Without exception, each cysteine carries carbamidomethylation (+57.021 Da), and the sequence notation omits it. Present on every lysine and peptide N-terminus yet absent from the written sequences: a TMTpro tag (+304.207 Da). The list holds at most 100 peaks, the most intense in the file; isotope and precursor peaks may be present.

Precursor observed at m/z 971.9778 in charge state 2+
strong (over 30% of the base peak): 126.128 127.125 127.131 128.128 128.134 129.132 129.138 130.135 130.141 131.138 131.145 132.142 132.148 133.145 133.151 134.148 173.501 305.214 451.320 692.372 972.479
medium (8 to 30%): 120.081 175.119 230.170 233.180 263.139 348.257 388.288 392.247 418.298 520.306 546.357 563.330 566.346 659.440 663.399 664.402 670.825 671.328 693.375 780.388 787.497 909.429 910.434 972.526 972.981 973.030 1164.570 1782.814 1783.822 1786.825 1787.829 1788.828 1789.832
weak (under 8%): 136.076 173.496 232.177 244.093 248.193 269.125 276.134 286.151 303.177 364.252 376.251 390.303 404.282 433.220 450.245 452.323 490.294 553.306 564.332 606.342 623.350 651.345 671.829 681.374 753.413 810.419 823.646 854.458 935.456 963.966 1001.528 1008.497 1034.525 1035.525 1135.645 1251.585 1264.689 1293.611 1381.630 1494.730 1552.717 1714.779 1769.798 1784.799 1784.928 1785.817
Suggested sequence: SQMEEVQDELFQR
Certainty: almost certain
PTMs: only the fixed ones
Formula: C76[13C]7H132N20[15N]2O29S
Precursor error: -0.8 ppm
Explained intensity: 71%
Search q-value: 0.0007
Fragment ions:
120.081	immonium F
126.128	reporter
127.125	reporter
127.131	reporter
128.128	reporter
128.134	reporter
129.132	reporter
129.138	reporter
130.135	reporter
130.141	reporter
131.138	reporter
131.145	reporter
132.142	reporter
132.148	reporter
133.145	reporter
133.151	reporter
134.148	reporter
175.119	y1
286.151	y2-17
303.177	y2
305.214	whole tag
364.252	a1
392.247	b1
433.220	y3-17
450.245	y3
520.306	b2
563.330	y4
564.332	y4 13C
623.350	a3
651.345	b3
692.372	y5
693.375	y5 13C
780.388	b4
909.429	b5
910.434	b5 13C
935.456	y7
1008.497	b6
1034.525	y8
1251.585	b8

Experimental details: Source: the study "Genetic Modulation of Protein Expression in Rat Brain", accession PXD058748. Sampled organism(s): Rattus norvegicus. Conditions of this sample: material: whole brain. Peptides were generated by digestion with trypsin. Run on Orbitrap Fusion, fragmented with HCD.